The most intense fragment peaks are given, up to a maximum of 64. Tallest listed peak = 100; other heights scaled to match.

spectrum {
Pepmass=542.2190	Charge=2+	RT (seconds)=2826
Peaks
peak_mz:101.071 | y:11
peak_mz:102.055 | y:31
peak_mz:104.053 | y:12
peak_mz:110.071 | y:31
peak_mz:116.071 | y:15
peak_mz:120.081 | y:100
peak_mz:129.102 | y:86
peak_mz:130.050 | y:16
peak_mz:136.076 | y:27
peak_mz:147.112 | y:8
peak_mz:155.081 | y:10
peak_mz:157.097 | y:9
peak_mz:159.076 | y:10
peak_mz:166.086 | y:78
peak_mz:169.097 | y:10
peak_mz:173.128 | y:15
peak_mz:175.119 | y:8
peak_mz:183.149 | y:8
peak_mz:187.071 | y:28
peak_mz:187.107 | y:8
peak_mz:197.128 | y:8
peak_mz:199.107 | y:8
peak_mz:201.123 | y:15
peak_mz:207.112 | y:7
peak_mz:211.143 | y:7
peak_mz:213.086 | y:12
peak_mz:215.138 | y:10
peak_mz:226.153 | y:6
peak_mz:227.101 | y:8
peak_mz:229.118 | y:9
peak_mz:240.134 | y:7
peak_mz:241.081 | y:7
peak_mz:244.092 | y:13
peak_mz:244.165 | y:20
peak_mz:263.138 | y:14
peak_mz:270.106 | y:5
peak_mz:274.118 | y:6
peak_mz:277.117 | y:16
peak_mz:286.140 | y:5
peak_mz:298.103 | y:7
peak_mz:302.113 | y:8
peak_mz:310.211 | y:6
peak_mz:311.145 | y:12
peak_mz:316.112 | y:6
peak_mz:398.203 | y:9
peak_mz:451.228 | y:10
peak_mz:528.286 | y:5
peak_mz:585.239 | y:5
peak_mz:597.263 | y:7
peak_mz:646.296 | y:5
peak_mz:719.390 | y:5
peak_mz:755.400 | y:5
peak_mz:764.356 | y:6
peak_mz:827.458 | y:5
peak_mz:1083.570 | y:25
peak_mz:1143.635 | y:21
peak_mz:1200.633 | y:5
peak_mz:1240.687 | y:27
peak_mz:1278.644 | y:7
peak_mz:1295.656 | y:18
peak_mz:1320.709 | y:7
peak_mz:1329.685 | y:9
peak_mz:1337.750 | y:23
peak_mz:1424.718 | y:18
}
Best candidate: VGEGMEEGEF (0.90)
Error: +0.7 ppm
Matched intensity: 38%
Bond coverage: 3 of 9
Peak identities: 120.081 [immonium F], 129.102 [a2+], 166.086 [y1+], 102.055 [immonium E], 277.117 [y2-H2O+], 244.092 [internal GEG], 104.053 [immonium M], 157.097 [b2+], 298.103 [internal EEG-H2O], 316.112 [internal EEG], 585.239 [b6-H2O+], 286.140 [b3+]

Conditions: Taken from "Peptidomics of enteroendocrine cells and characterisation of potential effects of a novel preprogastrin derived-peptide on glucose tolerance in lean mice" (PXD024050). The sample material stems from Mus musculus. The workflow contained no protease digestion step. Measurements were performed with Q Exactive as the instrument.